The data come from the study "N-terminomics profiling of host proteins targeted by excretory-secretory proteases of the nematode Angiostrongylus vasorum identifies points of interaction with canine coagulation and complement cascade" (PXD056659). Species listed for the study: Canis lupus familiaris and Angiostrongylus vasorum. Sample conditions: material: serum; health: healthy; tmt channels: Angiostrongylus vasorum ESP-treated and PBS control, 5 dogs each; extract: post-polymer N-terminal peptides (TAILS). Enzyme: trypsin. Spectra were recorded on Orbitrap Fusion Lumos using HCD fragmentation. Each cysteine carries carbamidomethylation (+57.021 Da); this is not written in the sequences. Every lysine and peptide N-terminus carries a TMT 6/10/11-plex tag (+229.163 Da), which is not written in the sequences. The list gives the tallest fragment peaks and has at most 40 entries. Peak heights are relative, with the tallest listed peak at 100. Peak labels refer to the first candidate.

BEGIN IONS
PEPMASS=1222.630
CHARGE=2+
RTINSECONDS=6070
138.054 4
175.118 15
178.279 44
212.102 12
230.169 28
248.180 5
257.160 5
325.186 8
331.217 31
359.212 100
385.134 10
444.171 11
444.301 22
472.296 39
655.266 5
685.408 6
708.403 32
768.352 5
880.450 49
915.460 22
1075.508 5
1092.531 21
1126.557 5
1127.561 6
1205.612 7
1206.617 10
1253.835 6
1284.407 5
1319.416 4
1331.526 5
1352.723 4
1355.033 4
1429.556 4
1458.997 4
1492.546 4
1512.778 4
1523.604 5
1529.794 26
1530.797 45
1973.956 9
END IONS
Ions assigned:
175.118	y1
212.102	internal-PN
230.169	tag ion
257.160	y2-NH3
325.186	internal-PNI
331.217	a1
359.212	b1
385.134	internal-PDGD
444.171	internal-PGSSD
444.301	a2
472.296	b2
708.403	y6
880.450	y8
915.460	b7
1075.508	y10-NH3
1092.531	y10
1126.557	b9
1127.561	b9 13C
1205.612	y11
1352.723	b11
1512.778	y14-NH3
1529.794	y14
1530.797	y14 13C
ID: EIPGSSDPNIIPDGDFSSLVR (high)
Modified residues: only the fixed ones
Formula: C104[13C]4H171N26[15N]O37
Calculated mass: 2443.2434 Da
Bonds covered: 9 of 20
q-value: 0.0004
Observed mass: 2443.245 Da